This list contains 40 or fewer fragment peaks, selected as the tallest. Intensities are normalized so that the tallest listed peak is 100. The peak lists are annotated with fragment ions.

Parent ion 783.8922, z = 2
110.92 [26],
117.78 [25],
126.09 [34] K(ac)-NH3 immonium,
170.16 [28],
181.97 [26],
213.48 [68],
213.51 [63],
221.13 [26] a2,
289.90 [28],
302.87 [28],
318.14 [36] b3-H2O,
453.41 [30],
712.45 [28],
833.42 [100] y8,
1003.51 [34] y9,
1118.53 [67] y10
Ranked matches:
#1 FTSLDK(ac)GENGTLSR (confidence 60%)
Neutral mass: 1565.770 Da

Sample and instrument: organism=Mus musculus. Sample conditions: strain: 3T3-L1; material: differentiating adipocyte cells; extract: acetyl-lysine peptide immunoaffinity enrichment. Proteins were proteolysed with trypsin. What were the spectra measured on? Q Exactive HF.